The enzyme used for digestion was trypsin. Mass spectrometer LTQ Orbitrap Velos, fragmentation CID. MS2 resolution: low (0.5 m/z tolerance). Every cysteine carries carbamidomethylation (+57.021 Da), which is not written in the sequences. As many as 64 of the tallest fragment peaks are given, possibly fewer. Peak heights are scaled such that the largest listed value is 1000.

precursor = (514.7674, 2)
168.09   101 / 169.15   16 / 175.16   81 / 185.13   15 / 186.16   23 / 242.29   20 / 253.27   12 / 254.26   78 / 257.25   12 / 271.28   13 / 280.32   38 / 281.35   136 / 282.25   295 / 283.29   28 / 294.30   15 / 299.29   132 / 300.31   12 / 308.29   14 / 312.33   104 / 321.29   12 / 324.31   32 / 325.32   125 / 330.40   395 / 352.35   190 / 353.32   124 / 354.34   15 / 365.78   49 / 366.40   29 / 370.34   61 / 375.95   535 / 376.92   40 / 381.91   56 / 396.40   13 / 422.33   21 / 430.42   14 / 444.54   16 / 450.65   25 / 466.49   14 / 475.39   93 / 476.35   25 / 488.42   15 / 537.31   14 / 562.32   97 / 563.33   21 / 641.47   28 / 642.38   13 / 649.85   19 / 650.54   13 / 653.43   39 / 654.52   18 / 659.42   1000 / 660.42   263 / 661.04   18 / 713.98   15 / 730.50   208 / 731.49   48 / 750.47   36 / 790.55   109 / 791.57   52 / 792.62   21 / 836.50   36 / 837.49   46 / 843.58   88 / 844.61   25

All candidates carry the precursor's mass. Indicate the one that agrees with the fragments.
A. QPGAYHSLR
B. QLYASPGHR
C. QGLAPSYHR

C.

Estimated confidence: 99%
Assignments:
y1 175.16
y2 312.33
y3 475.39
y4 562.32
y5 659.42
y5 2+ 330.40
y6 730.50
y6 2+ 365.78
y7 843.58
y7 2+ 422.33
b2 186.16
b3 299.29
b4 370.34
y5-H2O 641.47
b2-H2O 168.09
b3-H2O 281.35
b3-NH3 282.25
b4-H2O 352.35
b8-H2O 836.50
b8-NH3 837.49
y3 13C 476.35
y4 13C 563.33
y5 13C 660.42
y6 13C 731.49
y7 13C 844.61